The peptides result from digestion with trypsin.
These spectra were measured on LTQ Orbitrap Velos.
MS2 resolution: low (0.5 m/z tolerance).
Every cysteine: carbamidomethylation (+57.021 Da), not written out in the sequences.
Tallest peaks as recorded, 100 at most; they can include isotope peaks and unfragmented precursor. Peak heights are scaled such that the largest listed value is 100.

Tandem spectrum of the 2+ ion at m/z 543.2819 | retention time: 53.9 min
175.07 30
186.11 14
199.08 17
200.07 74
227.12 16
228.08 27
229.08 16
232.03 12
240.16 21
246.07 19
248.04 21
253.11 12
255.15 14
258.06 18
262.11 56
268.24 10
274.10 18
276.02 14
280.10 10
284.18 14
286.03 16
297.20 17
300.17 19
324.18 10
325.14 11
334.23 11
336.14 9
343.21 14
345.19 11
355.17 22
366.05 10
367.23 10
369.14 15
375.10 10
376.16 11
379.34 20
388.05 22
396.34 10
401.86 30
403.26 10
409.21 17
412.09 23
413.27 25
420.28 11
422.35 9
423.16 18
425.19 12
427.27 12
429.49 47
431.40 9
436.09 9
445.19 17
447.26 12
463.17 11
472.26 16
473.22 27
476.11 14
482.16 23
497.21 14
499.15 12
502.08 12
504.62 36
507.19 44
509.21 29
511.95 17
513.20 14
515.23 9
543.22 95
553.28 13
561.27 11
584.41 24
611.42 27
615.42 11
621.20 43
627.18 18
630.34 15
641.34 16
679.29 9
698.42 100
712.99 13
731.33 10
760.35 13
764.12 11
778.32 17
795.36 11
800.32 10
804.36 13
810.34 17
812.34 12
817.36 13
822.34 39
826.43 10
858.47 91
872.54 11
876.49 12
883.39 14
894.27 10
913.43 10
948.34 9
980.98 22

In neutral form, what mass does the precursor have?
Neutral mass: 1084.549 Da; formula: (m/z − 1.00728) × 2.

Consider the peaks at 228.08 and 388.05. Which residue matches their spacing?
Subtraction gives 159.97, which matches the residue mass of cysteine (C) with carbamidomethylation (160.03).

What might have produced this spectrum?
NLCGGPNVVR (99%)

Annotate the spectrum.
{"175.07": "y1", "200.07": "a2", "228.08": "b2", "274.10": "y2", "388.05": "b3", "445.19": "b4", "502.08": "b5", "584.41": "y5", "641.34": "y6", "698.42": "y7", "795.36": "b8-NH3", "812.34": "b8", "858.47": "y8"}

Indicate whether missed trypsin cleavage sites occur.
None.

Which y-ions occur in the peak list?
y1, y2, y5, y6, y7 and y8.

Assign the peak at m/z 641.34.
The ion at m/z 641.34 is y6, corresponding to the last 6 residues (GPNVVR), charge 1+.